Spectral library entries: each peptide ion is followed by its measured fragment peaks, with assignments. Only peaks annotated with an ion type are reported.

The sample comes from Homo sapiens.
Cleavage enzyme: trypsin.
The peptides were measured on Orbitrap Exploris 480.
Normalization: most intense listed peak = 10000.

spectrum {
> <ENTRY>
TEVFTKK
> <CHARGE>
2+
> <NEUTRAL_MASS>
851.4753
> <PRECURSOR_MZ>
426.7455
mz         Intensity  label
102.055    1405       imm(E)
120.081    631        imm(F)
129.102    10000      y(1)-H2O
130.086    2261       y(1)-NH3
147.113    2771       y(1)
203.103    5522       a(2)
213.088    473        b(2)-H2O
231.098    3840       b(2)
275.208    1311       y(2)
367.216    560        y(6)-H2O++
376.255    1470       y(3)
523.326    1841       y(4)
622.391    3650       y(5)
751.433    760        y(6)
}
Certainty: 0.99

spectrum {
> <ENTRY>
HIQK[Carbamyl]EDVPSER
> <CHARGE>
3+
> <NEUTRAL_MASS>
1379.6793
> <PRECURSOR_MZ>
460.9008
mz         Intensity  label
102.055    1207       imm(E)
110.071    1246       imm(H)
112.087    134        imm(R-NH3)
158.092    231        y(1)-NH3
175.118    1666       y(1)
185.092    217        internal PS
199.070    160        internal SE-H2O
217.081    196        internal SE
223.155    1108       a(2)
227.066    430        internal ED-H2O
242.150    139        internal IQ
244.626    3013       y(4)++
245.077    444        internal ED
251.149    1334       b(2)
267.144    183        b(4)-NH3++
287.132    141        y(2)-NH3
304.161    225        y(2)
314.134    175        internal PSE
331.666    229        b(5)-NH3++
361.197    1060       b(3)-H2O
374.168    245        y(3)-NH3
379.208    728        b(3)
391.192    1738       y(3)
470.234    454        y(4)-H2O
471.219    904        y(4)-NH3
488.245    10000      y(4)
533.281    1499       b(4)-NH3
544.237    188        internal QK[Carbamyl]ED
550.308    231        b(4)
587.313    876        y(5)
662.323    966        b(5)-NH3
679.356    234        b(5)
702.339    796        y(6)
777.350    2334       b(6)-NH3
794.376    1153       b(6)
}
Certainty: 0.90

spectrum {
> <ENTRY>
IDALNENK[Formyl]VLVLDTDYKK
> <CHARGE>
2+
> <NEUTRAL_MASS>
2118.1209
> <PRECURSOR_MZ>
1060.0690
mz         Intensity  label
102.055    2047       imm(E)
129.102    10000      y(1)-H2O
136.075    3574       imm(Y)
147.112    1970       y(1)
201.124    2007       a(2)
226.083    1436       internal NE-H2O
229.118    5220       b(2)
244.092    3628       internal NE
275.208    1521       y(2)
300.157    8721       b(3)
654.344    2554       y(5)
656.332    1172       b(6)
769.373    3831       y(6)
882.453    6768       y(7)
909.433    1658       b(8)-NH3
926.458    2084       b(8)
981.523    5049       y(8)
1003.513   1085       y(17)++
1094.608   7222       y(9)
1193.671   5396       y(10)
1349.767   2307       y(11)
1463.797   2786       y(12)
1592.834   1296       y(13)
1706.887   2445       y(14)
}
Certainty: 0.90